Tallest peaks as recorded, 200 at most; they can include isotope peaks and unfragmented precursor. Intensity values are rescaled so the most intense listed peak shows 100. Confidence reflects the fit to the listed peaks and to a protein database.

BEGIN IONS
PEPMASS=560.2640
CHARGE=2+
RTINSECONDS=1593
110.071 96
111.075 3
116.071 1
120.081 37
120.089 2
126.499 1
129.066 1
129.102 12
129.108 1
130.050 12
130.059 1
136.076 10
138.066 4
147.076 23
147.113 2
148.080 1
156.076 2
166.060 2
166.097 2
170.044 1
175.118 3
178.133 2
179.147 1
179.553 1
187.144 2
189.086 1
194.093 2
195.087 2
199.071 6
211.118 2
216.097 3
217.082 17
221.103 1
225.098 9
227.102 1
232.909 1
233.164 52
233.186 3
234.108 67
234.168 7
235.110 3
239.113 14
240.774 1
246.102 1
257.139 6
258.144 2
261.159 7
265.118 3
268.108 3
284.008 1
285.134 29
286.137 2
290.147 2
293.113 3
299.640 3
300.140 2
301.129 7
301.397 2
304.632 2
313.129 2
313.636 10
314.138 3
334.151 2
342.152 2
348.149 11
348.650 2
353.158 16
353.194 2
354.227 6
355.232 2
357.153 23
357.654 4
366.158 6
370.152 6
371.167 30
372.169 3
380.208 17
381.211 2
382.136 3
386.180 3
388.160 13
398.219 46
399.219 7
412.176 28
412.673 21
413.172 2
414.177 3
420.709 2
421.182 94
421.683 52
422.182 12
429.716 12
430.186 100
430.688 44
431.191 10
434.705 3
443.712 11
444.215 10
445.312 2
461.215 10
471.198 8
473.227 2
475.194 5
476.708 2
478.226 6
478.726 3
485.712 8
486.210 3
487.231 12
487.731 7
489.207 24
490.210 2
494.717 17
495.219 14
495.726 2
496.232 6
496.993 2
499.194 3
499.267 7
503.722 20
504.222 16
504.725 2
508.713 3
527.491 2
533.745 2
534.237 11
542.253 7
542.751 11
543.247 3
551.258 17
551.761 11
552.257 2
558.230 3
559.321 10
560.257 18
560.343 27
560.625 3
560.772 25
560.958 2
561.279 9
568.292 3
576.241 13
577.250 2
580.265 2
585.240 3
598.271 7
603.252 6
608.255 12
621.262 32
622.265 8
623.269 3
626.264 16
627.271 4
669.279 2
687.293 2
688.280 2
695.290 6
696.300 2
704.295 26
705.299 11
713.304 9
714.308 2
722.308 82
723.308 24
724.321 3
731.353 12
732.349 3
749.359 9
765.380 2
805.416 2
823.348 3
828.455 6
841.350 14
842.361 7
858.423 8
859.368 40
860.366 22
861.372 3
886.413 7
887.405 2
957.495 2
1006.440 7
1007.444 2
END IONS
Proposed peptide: LFHTSYHSQ - confident, 99%
Modifications: none
Elemental formula: C51H70N14O15
Monoisotopic mass: 1118.5145 Da
Matched intensity: 72%
Bond coverage: 7 of 8
Source protein: GPI-anchor transamidase component PIGT (PIGT, Q969N2)
Protein positions: 210-218
Species: Homo sapiens
Neutral mass: 1118.513 Da
Peak labels: 110.071 (immonium H); 111.075 (immonium H M+1); 120.081 (immonium F); 129.066 (y1-H2O); 130.050 (y1-NH3); 136.076 (immonium Y); 147.076 (y1); 148.080 (y1 M+1); 189.086 (internal TS); 211.118 (internal HT-CO); 216.097 (y2-H2O); 217.082 (y2-NH3); 221.103 (internal HT-H2O); 225.098 (internal HS); 233.164 (a2); 234.108 (y2); 234.168 (a2 M+1); 235.110 (y2 M+1); 239.113 (internal HT); 257.139 (internal FH-CO); 258.144 (internal FH-CO M+1); 261.159 (b2); 285.134 (internal FH); 286.137 (internal FH M+1); 301.129 (internal YH); 353.158 (y3-H2O); 370.152 (internal SYH-H2O); 371.167 (y3); 372.169 (y3 M+1); 380.208 (b3-H2O); 381.211 (b3-H2O M+1); 386.180 (internal FHT); 388.160 (internal SYH); 398.219 (b3); 399.219 (b3 M+1); 421.182 (y7-H2O(2+)); 421.683 (y7-H2O(2+) M+1); 422.182 (y7-H2O(2+) M+2); 430.186 (y7(2+)); 430.688 (y7(2+) M+1); 431.191 (y7(2+) M+2); 434.705 (b7-H2O(2+)); 443.712 (b7(2+)); 444.215 (b7(2+) M+1); 475.194 (internal SYHS); 478.226 (b8-H2O(2+)); 478.726 (b8-H2O(2+) M+1); 487.231 (b8(2+)); 487.731 (b8(2+) M+1); 489.207 (internal HTSY); 490.210 (internal HTSY M+1); 494.717 (y8-H2O(2+)); 495.219 (y8-H2O(2+) M+1); 499.267 (b4); 503.722 (y8(2+)); 504.222 (y8(2+) M+1); 504.725 (y8(2+) M+2); 551.258 (prec-H2O(2+)); 551.761 (prec-H2O(2+) M+1); 568.292 (b5-H2O); 603.252 (y5-H2O); 621.262 (y5); 622.265 (y5 M+1); 623.269 (y5 M+2); 704.295 (y6-H2O); 705.299 (y6-H2O M+1); 722.308 (y6); 723.308 (y6 M+1); 731.353 (b6-H2O); 749.359 (b6); 841.350 (y7-H2O); 858.423 (a7); 859.368 (y7); 860.366 (y7 M+1); 861.372 (y7 M+2); 886.413 (b7); 1006.440 (y8); 1007.444 (y8 M+1)

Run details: Taxonomy: Homo sapiens. The experiment used HCD for fragmentation.